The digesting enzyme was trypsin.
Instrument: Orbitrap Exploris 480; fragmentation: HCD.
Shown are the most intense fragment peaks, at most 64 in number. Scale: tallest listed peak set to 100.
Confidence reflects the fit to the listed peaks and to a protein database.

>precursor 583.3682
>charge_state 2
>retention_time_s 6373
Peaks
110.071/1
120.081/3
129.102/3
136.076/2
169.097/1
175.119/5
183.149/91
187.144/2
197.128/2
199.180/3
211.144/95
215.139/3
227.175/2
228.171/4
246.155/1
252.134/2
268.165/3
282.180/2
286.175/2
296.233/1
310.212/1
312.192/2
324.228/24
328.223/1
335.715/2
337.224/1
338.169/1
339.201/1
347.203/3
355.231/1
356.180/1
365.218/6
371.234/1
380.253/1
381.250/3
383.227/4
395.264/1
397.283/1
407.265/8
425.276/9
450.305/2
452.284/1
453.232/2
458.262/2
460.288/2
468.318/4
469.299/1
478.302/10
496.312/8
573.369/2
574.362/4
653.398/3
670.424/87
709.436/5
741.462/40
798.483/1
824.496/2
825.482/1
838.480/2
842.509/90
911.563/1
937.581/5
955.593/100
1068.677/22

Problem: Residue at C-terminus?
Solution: Arginine, i.e. R.

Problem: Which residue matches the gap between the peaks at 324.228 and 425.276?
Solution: The observed gap, 101.048, agrees with the residue mass of threonine (T), 101.048.

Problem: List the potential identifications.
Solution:
* PLLTAPLLTAR | secure, 99%

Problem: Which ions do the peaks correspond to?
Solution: y9+ at 955.59 | b2+ at 211.14 | a2+ at 183.15 | y8+ at 842.51 | y6+ at 670.42 | y7+ at 741.46 | b3+ at 324.23 | y10+ at 1068.68 | y9++ at 478.30 | b4+ at 425.28 | b4-H2O+ at 407.27 | b5+ at 496.31 | y9-H2O+ at 937.58 | y1+ at 175.12 | parent-H2O++ at 574.36 | a5+ at 468.32 | int(LTAP) at 383.23 | int(LL-CO) at 199.18 | y6-NH3+ at 653.40 | y3+ at 347.20 | int(LTA-H2O) at 268.17 | int(LT) at 215.14 | y5+ at 573.37 | int(LL) at 227.18 | int(LT-H2O) at 197.13 | y4+ at 460.29 | y6++ at 335.72 | y8-H2O+ at 824.50 | int(LTA) at 286.18 | int(APL) at 282.18 | int(LT-CO) at 187.14 | a4+ at 397.28 | y7++ at 371.23 | a3+ at 296.23 | y9-H2O++ at 469.30 | int(LLT) at 328.22 | int(AP) at 169.10 | int(LLT-H2O) at 310.21 | y2+ at 246.16 | y8-NH3+ at 825.48 | int(APLL) at 395.26

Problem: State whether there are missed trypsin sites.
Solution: It has none.

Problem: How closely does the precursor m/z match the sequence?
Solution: That is an error of -1.0 ppm, since the calculated m/z is 583.3688.